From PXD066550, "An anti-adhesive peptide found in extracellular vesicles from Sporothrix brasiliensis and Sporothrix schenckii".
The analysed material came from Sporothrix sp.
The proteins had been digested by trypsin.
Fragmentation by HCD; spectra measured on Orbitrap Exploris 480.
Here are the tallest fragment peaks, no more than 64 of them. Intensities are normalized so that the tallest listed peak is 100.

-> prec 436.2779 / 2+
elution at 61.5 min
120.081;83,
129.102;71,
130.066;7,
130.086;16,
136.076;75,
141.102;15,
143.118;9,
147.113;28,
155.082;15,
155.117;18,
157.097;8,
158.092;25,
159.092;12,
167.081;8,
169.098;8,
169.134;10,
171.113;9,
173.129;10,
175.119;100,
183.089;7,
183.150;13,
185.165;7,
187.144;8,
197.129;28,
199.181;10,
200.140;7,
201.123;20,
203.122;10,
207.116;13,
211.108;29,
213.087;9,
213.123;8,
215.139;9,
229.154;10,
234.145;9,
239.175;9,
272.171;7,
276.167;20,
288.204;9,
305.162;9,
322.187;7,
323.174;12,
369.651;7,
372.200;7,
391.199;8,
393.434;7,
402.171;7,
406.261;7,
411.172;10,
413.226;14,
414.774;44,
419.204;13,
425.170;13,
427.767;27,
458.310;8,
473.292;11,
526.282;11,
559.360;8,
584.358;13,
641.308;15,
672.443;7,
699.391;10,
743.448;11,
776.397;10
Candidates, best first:
  (+43.01)-RLTGLLR	0.85
Chemical formula: C37H70N14O10; Precursor mass error: +1.5 ppm; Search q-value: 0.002; Residues whose order the peaks leave open: G4-L5
Fragment annotation:
- y1-NH3, 158.09
- y1, 175.12
- y2, 288.20
- precursor-NH3++, 427.77
- y4, 458.31
- y5, 559.36
- b5, 584.36
- y6, 672.44